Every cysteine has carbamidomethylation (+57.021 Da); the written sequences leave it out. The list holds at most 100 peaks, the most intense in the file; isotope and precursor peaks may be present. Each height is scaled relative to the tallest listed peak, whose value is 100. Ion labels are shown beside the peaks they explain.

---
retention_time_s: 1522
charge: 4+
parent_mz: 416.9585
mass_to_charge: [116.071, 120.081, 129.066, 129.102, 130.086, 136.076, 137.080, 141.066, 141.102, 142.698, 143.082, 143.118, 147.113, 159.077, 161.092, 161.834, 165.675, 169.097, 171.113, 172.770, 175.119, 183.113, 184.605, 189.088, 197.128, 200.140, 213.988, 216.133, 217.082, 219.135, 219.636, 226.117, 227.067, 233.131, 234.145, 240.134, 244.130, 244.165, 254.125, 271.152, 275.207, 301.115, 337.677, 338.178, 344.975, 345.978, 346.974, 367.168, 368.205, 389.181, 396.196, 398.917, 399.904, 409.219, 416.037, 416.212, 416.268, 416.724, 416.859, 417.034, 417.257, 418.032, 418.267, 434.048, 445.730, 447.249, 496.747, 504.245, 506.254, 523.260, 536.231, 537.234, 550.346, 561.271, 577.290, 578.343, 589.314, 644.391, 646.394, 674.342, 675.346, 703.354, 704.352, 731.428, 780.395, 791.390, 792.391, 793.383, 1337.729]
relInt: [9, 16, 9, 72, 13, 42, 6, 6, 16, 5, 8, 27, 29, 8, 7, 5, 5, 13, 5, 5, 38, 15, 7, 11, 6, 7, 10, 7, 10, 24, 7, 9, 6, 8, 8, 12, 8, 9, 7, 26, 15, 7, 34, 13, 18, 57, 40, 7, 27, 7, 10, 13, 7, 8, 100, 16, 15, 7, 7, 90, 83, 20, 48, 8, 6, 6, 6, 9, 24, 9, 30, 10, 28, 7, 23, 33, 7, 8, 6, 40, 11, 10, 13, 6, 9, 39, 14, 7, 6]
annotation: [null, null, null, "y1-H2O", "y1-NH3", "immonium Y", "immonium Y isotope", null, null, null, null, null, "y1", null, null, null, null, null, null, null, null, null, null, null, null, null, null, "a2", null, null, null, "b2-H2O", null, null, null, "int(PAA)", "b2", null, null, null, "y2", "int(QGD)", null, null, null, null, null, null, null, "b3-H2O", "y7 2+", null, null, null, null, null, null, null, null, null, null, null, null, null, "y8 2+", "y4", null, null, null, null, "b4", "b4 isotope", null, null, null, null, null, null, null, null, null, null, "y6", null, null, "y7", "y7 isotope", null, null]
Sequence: DKYEPAAVSEQGDKK
Chance of being right: 0.99
Mods: none
Molecular formula: C71H113N19O27
Bonds covered: 8 of 14
From protein: Sodium/potassium-transporting ATPase subunit alpha-1 (ATP1A1, P05023)
Apparently also in the isolation window: NRPPLPAGTNSK [z=3] - y2 234.145, b2 271.152, b3 368.205, y5 506.254, y6 577.290, y7 674.342

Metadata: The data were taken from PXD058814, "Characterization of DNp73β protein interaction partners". Material from Homo sapiens was analysed. Protein cleavage by trypsin. Mass spectrometer Q Exactive HF, fragmentation HCD.